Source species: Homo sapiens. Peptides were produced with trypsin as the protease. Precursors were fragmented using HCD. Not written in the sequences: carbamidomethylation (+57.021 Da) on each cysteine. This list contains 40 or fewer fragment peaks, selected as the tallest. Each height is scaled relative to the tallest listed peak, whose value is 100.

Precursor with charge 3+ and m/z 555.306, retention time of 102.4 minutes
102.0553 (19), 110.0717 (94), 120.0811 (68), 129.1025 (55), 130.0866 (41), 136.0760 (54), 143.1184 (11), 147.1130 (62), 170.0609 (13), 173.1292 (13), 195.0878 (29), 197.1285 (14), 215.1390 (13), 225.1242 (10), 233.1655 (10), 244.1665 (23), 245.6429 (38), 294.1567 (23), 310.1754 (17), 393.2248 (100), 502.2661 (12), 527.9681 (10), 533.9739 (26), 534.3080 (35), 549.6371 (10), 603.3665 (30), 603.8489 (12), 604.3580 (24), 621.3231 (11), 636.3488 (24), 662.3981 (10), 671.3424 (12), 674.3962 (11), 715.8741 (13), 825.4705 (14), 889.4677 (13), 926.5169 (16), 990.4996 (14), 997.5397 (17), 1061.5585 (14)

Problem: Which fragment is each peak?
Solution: {"147.1130": "y1 +K", "310.1754": "y2 +Y", "889.4677": "y6", "990.4996": "y7 +T", "1061.5585": "y8 +A", "636.3488": "y10^2 +PL", "195.0878": "b2 +HG", "294.1567": "b3 +V", "393.2248": "b4 +V", "245.6429": "b5^2 +P", "603.3665": "b6 +L", "674.3962": "b7 +A", "621.3231": "b11^2", "129.1025": "y1-H2O", "130.0866": "y1-NH3", "662.3981": "y5-CH4SO", "926.5169": "y7-CH4SO", "533.9739": "parent-CH4SO^3", "549.6371": "parent-NH3^3", "197.1285": "int VP", "110.0717": "imm(H)", "136.0760": "imm(Y)", "534.3080": "parent-CH4SO^3+i"}

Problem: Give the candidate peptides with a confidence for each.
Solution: HGVVPLATYM[+15.9949]RIYK
Reliability: very strong
Competing matches: none found

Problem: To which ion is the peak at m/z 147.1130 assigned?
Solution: The identity of the m/z 147.1130 peak is y1: the last residue (K), charge 1+.

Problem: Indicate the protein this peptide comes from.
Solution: Large ribosomal subunit protein eL21 (RPL21, P46778), residues 22 to 35.

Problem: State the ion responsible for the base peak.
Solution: Ion b4 is the peak at m/z 393.2248: the first 4 residues (HGVV), charge 1+.

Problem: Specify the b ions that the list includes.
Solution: b2, b3, b4, b5, b6, b7 and b11.